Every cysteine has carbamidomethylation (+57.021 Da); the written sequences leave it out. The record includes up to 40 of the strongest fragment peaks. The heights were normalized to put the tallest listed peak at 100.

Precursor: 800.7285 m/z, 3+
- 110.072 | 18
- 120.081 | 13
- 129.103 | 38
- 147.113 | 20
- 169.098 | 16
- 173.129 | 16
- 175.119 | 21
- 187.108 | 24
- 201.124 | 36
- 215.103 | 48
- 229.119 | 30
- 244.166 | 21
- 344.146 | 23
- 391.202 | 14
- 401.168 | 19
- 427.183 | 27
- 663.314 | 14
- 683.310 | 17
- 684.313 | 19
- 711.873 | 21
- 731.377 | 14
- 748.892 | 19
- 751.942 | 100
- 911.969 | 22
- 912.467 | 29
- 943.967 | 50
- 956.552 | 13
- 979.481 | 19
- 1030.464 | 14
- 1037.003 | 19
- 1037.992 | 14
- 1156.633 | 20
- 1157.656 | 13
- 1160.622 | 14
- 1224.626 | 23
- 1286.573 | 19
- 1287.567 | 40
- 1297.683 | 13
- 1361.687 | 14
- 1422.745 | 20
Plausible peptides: {"VDIDAPDVDVHGPDWHLKM[+15.9949]PK": 0.90}
Chemical formula: C107H162N28O33S | Mass error: +2.4 ppm | Backbone bonds with an ion: 9 of 20 | Protein's organism: Homo sapiens
Peak identities:
H immonium: 110.072
y1-H2O: 129.103
y1: 147.113
a2: 187.108
b2: 215.103
y2: 244.166
internal DID: 344.146
y3: 391.202
internal PDVD: 427.183
internal PDVDVH: 663.314
y16-CH4SO²⁺: 911.969
y16-CH4SO²⁺+i: 912.467
y16²⁺: 943.967
y17²⁺: 979.481
y18²⁺: 1037.003
y10-CH4SO: 1160.622
y10: 1224.626
y11-CH4SO: 1297.683
y11: 1361.687

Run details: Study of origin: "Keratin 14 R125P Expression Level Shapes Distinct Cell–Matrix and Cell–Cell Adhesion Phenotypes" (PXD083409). The specimen is from Homo sapiens. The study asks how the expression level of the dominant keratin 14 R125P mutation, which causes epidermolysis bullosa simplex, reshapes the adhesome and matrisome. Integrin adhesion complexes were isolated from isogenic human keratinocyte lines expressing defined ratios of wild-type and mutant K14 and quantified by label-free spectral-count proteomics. Recorded for this sample: material: integrin adhesion complexes from keratinocytes; time: 72 h culture; extract: DTBP-crosslinked integrin adhesion complex isolation, in-gel trypsin digestion. Proteolysis: trypsin. Tandem mass spectra were obtained on Q Exactive HF.